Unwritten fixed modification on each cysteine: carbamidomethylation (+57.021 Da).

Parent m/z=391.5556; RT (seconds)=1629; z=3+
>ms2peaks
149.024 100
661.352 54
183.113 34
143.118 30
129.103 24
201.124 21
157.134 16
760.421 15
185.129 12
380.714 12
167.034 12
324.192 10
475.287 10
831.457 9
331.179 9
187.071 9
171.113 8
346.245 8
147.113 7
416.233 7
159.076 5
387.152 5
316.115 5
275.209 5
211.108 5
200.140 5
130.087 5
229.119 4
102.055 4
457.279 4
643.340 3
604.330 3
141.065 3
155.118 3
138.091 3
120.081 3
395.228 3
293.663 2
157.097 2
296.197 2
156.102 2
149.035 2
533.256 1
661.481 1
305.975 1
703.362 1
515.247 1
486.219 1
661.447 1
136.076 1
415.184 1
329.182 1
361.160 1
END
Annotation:
147.113 y1
275.209 y2
346.245 y3
475.287 y4
604.330 y5
661.352 y6
331.179 y6(2+)
760.421 y7
380.714 y7(2+)
831.457 y8
416.233 y8(2+)
229.119 b2
129.103 y1-18
130.087 y1-17
457.279 y4-18
293.663 y5-18(2+)
643.340 y6-18
211.108 b2-18
324.192 b3-18
395.228 b4-18
102.055 a1
201.124 a2
143.118 int. AV-28
157.097 int. VG
157.134 int. LA-28
159.076 int. GE-28
171.113 int. AV
185.129 int. LA
187.071 int. GE
200.140 int. AK
316.115 int. GEE
329.182 int. EAK
387.152 int. GEEA
415.184 int. VGEE
Suggested sequence: EVLAVGEEAKK - high
Formula: C51H89N13O18
Precursor error: +0.1 ppm
Explained intensity: 65%
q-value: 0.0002
Protein match: Cell shape-determining protein MreB (mreB2, Q18B05)
Position in protein: 56-66
Species: Clostridioides difficile
Observed mass: 1171.645 Da
Residues whose order the peaks leave open: E1-V2

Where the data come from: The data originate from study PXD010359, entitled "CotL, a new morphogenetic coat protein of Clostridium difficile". Source organism: Clostridioides difficile 630. Sample conditions: strain: 630; material: spores; extract: total spore proteins, urea 8 M. The peptides come from proteins digested with trypsin. Mass spectrometer: Q Exactive HF. Fragmentation method: HCD.